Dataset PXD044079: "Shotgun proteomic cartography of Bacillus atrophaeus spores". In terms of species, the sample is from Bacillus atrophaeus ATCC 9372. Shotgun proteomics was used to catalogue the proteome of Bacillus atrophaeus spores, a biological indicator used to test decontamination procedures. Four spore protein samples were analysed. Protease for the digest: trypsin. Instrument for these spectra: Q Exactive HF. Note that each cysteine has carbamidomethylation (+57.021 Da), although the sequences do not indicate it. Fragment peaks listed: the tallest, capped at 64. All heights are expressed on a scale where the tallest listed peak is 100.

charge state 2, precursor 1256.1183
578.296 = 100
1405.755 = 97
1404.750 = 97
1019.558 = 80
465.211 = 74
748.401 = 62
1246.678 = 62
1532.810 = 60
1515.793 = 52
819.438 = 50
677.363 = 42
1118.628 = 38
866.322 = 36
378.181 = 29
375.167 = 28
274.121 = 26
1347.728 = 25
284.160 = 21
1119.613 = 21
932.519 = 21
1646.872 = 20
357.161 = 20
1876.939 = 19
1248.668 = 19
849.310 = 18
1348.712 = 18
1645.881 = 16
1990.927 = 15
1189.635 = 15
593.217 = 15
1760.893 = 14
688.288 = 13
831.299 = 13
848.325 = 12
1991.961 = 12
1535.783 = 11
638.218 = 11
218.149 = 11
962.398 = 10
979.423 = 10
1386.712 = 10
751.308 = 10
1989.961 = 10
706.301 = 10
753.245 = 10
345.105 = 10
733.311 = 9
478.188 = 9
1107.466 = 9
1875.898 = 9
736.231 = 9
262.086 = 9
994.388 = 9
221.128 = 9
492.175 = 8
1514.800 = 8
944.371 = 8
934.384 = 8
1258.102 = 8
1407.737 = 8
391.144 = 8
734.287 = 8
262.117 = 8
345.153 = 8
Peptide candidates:
* ICTFNDDIQGTGAVSLAAVLSCAK, 0.99
Modified residues: only the fixed ones; Monoisotopic mass: 2510.2145 Da; Cleavages seen: 19 of 23; Species: Bacillus atrophaeus
Fragment annotation: 218.149 [y2], 262.086 [internal CT], 262.117 [internal FN], 274.121 [b2], 345.105 [internal NDD], 357.161 [b3-H2O], 375.167 [b3], 378.181 [y3], 465.211 [y4], 492.175 [internal FNDD], 578.296 [y5], 677.363 [y6], 734.287 [b6-NH3], 748.401 [y7], 751.308 [b6], 819.438 [y8], 848.325 [b7-H2O], 849.310 [b7-NH3], 866.322 [b7], 932.519 [y9], 962.398 [b8-NH3], 979.423 [b8], 1019.558 [y10], 1107.466 [b9], 1118.628 [y11], 1246.678 [y13], 1347.728 [y14], 1404.750 [y15], 1405.755 [y15 13C], 1514.800 [y16-H2O], 1515.793 [y16-NH3], 1532.810 [y16], 1645.881 [y17], 1646.872 [y17 13C], 1760.893 [y18], 1989.961 [y20]